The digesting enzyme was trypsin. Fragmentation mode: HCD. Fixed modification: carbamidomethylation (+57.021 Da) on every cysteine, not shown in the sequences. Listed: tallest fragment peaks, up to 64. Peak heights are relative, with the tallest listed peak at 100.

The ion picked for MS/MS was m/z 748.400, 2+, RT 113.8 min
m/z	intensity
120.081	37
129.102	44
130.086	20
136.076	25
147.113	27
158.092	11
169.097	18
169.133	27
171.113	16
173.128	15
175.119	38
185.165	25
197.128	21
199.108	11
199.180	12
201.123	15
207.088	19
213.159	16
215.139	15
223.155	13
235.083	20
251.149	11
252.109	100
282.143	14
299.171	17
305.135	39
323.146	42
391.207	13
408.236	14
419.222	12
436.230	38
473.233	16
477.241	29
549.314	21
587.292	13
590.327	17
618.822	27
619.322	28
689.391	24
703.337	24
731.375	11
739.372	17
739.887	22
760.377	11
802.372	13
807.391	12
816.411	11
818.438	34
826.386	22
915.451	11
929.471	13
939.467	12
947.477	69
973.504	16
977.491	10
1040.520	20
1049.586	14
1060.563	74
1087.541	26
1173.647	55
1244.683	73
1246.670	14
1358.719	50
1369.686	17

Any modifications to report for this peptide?
Yes. Modification(s): deamidation on Q6.

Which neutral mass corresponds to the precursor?
1494.785 Da, i.e. (m/z − 1.00728) × 2.

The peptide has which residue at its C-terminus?
Arginine, R.

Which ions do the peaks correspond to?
{"y1+": 175.119, "y4+": 477.241, "y5+": 590.327, "y6+": 689.391, "y7+": 818.438, "y8+": 947.477, "y9+": 1060.563, "y10+": 1173.647, "y11+": 1244.683, "y12+": 1358.719, "b2+": 252.109, "b3+": 323.146, "b4+": 436.230, "b5+": 549.314, "y1-NH3+": 158.092, "y8-H2O+": 929.471, "b2-NH3+": 235.083, "b3-H2O+": 305.135, "a4+": 408.236, "prec-NH3++": 739.887, "int. IS-CO": 173.128, "int. VI-CO": 185.165, "int. IS": 201.123, "int. VI": 213.159, "int. NAL": 299.171}

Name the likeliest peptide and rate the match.
1. HNALIQ[Deamidated]EVISQSR, probability 90%

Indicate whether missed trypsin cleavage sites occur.
None.

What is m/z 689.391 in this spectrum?
Identity of m/z 689.391: y6+ - the last 6 residues (VISQSR), charge 1+.

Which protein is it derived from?
Cullin-2 (CUL2, Q13617), residues 696 to 708.